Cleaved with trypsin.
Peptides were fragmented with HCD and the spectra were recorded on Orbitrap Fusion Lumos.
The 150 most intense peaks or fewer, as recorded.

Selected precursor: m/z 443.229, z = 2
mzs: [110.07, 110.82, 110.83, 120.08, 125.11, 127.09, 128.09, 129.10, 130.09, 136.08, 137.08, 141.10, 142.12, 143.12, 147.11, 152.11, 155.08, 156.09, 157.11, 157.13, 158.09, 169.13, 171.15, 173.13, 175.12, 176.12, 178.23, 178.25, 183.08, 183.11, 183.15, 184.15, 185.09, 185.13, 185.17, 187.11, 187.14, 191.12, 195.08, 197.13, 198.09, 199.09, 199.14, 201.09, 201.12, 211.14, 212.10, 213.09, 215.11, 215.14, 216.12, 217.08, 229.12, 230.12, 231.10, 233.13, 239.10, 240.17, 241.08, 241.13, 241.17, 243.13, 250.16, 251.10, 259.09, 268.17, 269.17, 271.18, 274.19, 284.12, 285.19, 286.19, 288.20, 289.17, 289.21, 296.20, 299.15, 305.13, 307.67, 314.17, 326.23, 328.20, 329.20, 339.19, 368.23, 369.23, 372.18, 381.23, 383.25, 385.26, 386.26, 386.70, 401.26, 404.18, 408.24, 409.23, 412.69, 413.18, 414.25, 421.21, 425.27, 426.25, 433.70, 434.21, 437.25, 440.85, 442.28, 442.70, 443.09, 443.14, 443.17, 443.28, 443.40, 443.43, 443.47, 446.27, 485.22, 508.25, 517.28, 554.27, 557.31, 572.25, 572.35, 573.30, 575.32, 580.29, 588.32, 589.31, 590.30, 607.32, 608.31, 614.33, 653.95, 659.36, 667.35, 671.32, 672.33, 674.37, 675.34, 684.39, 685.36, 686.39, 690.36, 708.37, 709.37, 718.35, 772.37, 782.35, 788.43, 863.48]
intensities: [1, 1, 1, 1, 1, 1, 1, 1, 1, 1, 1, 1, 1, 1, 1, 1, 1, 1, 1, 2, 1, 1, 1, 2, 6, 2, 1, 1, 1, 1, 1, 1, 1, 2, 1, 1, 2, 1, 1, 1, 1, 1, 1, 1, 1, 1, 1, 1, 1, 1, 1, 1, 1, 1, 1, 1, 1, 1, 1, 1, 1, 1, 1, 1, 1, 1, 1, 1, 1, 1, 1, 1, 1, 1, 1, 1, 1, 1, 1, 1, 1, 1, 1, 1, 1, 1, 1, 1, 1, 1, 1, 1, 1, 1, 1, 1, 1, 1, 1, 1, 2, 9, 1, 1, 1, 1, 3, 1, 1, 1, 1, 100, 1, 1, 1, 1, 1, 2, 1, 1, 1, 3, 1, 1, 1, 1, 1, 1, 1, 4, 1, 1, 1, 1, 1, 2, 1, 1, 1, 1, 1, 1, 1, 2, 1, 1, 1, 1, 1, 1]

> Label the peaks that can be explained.
175.12: y1 +R
485.22: y3 +YM(ox)
572.25: y4 +S
671.32: y5 +V
772.37: y6 +T
215.14: b2 +LT
157.11: y1-H2O
158.09: y1-NH3
305.13: y2-NH3
508.25: y4-CH4SO
607.32: y5-CH4SO
708.37: y6-CH4SO
197.13: b2-H2O
296.20: b3-H2O
187.14: a2
136.08: immonium Y
137.08: immonium Y M+1
176.12: y1 M+1
672.33: y5 M+1
709.37: y6-CH4SO M+1

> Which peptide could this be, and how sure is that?
LTVSYM(ox)R
Confidence: very strong

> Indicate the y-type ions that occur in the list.
y1, y3, y4, y5 and y6.

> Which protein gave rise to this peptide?
NADH-quinone oxidoreductase subunit D (nuoD, Q2RJU4), residues 155 to 161 (shared; other genes: 1).

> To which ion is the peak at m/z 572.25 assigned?
The identity of the m/z 572.25 peak is y4: the last 4 residues (SYMR), charge 1+.

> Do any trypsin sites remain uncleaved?
None were missed.